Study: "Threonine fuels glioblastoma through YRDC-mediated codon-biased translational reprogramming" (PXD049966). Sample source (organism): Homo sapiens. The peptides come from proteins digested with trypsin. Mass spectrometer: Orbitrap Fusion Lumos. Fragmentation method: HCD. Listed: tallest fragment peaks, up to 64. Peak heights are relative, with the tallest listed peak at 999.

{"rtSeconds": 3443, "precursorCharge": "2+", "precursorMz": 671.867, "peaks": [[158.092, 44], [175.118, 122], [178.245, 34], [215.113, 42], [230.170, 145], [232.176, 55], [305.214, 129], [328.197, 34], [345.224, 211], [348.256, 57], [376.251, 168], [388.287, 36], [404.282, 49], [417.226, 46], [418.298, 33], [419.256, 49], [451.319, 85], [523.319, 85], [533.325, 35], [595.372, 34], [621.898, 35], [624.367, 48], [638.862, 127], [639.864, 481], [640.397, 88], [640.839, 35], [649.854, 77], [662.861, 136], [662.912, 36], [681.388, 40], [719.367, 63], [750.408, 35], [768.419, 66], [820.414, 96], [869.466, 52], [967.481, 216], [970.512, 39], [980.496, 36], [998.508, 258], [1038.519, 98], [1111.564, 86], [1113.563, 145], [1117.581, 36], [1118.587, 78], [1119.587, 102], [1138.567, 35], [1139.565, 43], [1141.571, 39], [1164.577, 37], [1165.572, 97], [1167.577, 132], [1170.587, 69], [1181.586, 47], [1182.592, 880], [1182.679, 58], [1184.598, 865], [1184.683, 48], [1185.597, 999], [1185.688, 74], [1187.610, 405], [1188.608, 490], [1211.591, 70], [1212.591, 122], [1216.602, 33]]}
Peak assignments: 998.508 b7, 967.481 y9, 345.224 y3, 376.251 b1, 662.861 parent-H2O++, 305.214 intact tag, 175.118 y1, 820.414 y8, 523.319 b2, 768.419 b5, 719.367 y7, 348.256 a1, 869.466 b6, 624.367 b3, 158.092 y1-NH3, 215.113 y2-NH3, 681.388 b4, 970.512 a7, 980.496 b7-H2O, 750.408 b5-H2O, 328.197 y3-NH3
Putative peptide: (tmtpro)-AFTGSTEIGR (0.99)
Theoretical neutral mass: 1341.7213 Da
Organism: Homo sapiens
Order not fixed by the main ion series: I8-G9